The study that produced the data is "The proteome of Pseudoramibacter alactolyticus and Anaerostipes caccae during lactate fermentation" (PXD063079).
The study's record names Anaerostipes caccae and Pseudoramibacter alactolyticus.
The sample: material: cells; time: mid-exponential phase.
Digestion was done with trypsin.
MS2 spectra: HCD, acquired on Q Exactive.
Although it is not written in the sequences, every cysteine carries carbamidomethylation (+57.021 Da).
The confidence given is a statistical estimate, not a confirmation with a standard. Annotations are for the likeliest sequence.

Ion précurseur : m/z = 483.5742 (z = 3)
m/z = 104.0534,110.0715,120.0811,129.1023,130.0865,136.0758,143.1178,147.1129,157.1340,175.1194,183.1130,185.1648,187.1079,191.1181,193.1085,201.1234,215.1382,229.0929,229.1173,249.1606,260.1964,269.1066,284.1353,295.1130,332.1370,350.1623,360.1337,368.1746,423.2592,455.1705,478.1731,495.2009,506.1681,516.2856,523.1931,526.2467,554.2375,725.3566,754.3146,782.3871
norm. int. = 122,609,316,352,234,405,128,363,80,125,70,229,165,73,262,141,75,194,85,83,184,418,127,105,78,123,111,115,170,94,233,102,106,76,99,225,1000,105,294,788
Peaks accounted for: y1 = 147.11; y2 = 260.20; y3 = 423.26; y7 = 782.39; b2 = 269.11; b3 = 368.17; b5 = 554.24; y1-H2O = 129.10; y1-NH3 = 130.09; b3-H2O = 350.16; a5 = 526.25; internal-GGN = 229.09; internal-MY = 295.11; internal-GGNM = 360.13; imm(M) = 104.05; imm(H) = 110.07; imm(Y) = 136.08
Putative peptide: HMVDAIGGNMYIK (very high, 99%)
Modified residues: none
Elemental formula: C63H101N17O18S2
Error: +3.8 ppm
Backbone bonds with an ion: 7 of 12
Residues the ladder does not order: H1-M2, D4-A5, G7-M10